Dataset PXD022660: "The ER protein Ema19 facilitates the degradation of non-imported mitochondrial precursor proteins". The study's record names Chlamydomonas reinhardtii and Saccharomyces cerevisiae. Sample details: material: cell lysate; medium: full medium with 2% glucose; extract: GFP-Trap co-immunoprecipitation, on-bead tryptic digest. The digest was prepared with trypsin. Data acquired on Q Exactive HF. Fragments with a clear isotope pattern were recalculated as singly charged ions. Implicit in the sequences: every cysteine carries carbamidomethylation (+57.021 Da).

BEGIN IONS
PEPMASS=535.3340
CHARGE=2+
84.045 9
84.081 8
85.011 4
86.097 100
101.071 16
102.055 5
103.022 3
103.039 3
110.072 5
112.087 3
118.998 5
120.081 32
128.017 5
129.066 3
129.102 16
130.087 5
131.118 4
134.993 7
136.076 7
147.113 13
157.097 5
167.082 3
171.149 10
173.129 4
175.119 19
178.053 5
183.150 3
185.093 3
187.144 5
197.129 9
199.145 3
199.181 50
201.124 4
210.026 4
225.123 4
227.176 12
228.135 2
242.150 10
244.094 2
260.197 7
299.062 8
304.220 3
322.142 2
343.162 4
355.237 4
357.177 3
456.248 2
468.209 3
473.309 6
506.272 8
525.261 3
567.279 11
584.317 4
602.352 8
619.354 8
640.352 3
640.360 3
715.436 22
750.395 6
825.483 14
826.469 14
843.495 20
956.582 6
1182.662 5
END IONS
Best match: ILQLENVLK
Estimated confidence: 0.99
Molecular formula: C49H88N12O14; Theoretical neutral mass: 1068.6543 Da; Precursor error: -0.8 ppm; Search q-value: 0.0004; Protein match: Translation initiation factor RLI1 (RLI1, Q03195); Protein's organism: Saccharomyces cerevisiae; Observed mass: 1068.653 Da; Order not shown by the fragments: N6-V7
Peak identities:
147.11: y1
260.20: y2
473.31: y4
602.35: y5
715.44: y6
843.50: y7
956.58: y8
227.18: b2
355.24: b3
129.10: y1-H2O
130.09: y1-NH3
825.48: y7-H2O
826.47: y7-NH3
199.18: a2
242.15: internal-LQ
244.09: internal-EN
343.16: internal-ENV
357.18: internal-LEN
456.25: internal-LENV
84.05: imm E-H2O
84.08: imm K-NH3
86.10: imm L/I
101.07: imm Q
102.06: imm E